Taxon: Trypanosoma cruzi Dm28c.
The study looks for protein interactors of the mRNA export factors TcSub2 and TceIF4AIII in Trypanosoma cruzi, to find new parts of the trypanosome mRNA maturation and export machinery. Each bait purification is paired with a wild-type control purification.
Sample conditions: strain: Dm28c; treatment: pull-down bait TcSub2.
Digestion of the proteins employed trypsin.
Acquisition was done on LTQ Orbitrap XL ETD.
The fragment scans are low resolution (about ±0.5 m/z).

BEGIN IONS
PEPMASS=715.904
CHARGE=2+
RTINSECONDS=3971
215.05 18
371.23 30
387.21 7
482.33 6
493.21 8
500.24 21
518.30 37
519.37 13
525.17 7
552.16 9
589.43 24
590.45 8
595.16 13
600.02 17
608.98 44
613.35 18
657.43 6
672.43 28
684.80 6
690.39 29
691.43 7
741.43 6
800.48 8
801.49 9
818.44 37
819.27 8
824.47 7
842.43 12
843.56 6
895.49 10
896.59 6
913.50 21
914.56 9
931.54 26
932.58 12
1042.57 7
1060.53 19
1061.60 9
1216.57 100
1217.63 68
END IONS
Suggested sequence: ALDSLIQTAFRPV (99%)
Backbone bonds with an ion: 9 of 12 | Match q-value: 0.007 | Taxon: Trypanosoma cruzi | Order not fixed by the main ion series: A1-S4
Annotated peaks: y2 at 215.05 | y3 at 371.23 | b4 at 387.21 | b5-H2O at 482.33 | b5 at 500.24 | y4 at 518.30 | y4 iso1 at 519.37 | y5 at 589.43 | y5 iso1 at 590.45 | b11²⁺ at 608.98 | b6 at 613.35 | b12²⁺ at 657.43 | y6-H2O at 672.43 | y6 at 690.39 | y6 iso1 at 691.43 | b7 at 741.43 | y7-H2O at 800.48 | y7-NH3 at 801.49 | y7 at 818.44 | y7 iso1 at 819.27 | b8-H2O at 824.47 | b8 at 842.43 | b8 iso1 at 843.56 | b9-H2O at 895.49 | b9 at 913.50 | b9 iso1 at 914.56 | y8 at 931.54 | y8 iso1 at 932.58 | b10-H2O at 1042.57 | b10 at 1060.53 | b10 iso1 at 1061.60 | b11 at 1216.57 | b11 iso1 at 1217.63